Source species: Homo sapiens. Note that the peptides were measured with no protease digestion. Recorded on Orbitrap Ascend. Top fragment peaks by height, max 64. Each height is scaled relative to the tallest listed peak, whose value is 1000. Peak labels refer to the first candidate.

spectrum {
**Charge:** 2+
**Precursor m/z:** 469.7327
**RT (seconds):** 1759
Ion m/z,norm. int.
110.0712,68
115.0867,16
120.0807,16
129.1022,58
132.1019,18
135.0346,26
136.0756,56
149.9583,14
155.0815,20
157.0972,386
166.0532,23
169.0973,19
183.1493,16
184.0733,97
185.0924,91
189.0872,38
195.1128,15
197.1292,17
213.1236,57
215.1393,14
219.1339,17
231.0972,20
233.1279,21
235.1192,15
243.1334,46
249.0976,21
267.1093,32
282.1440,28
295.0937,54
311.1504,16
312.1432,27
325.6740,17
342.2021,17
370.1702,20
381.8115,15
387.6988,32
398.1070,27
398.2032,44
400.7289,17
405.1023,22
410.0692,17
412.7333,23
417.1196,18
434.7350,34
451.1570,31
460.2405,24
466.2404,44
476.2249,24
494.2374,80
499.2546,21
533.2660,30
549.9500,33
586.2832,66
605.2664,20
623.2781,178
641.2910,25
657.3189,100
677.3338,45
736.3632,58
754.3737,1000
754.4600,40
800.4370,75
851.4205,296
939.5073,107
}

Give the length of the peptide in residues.
It has 9 residues.

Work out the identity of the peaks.
110.0712 [H immonium], 132.1019 [y1], 157.0972 [a2], 169.0973 [int(PA)], 185.0924 [b2], 189.0872 [int(ST)], 195.1128 [int(PP)], 243.1334 [y2-H2O], 249.0976 [int(HE-H2O)], 267.1093 [int(HE)], 282.1440 [b3], 398.2032 [y3], 494.2374 [int(PASTH)], 499.2546 [y4], 586.2832 [y5], 623.2781 [int(PASTHE)], 657.3189 [y6], 736.3632 [y7-H2O], 754.3737 [y7], 851.4205 [y8]

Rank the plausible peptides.
SPPASTHEL (secure)

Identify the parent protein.
Poly(rC)-binding protein 3 (PCBP3, P57721), residues 290 to 298.

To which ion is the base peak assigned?
The peak at m/z 754.3737 comes from y7, that is, the last 7 residues (PASTHEL), charge 1+.

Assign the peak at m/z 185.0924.
That peak, m/z 185.0924, is b2: the first 2 residues (SP), charge 1+.

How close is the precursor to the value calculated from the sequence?
Calculated m/z 469.7325 implies an error of +0.4 ppm.